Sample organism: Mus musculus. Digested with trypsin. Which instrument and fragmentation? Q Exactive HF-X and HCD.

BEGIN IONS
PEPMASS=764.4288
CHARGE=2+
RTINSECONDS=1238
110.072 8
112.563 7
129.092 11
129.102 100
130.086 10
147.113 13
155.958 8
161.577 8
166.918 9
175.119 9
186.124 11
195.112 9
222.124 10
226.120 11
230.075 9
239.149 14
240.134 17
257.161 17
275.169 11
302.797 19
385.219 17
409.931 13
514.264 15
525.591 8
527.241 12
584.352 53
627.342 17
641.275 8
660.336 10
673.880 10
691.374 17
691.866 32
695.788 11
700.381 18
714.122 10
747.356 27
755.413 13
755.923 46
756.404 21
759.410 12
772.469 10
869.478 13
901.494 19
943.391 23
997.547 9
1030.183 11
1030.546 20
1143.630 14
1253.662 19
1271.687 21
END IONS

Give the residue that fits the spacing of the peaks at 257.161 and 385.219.
Taking the difference yields 128.058, in agreement with glutamine (Q), residue mass 128.059.

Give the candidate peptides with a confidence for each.
KQQLEELKQQQK (confidence 99%)

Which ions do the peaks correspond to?
147.113 y1, 275.169 y2, 772.469 y6, 901.494 y7, 1030.546 y8, 1143.630 y9, 1271.687 y10, 700.381 y11²⁺, 257.161 b2, 385.219 b3, 627.342 b5, 869.478 b7, 1253.662 b10, 691.374 b11²⁺, 129.102 y1-H2O, 130.086 y1-NH3, 514.264 y4-NH3, 691.866 y11-NH3²⁺, 239.149 b2-H2O, 240.134 b2-NH3, 755.413 precursor-H2O²⁺, 755.923 precursor-NH3²⁺

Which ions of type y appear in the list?
y1, y2, y6, y7, y8, y9, y10 and y11.

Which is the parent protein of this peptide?
Guanine nucleotide-binding protein-like 3 (Gnl3, Q8CI11), residues 68 to 79.

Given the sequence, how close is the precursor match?
Calculated m/z: 764.4281; error: +0.9 ppm.

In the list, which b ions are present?
b2, b3, b5, b7, b10 and b11.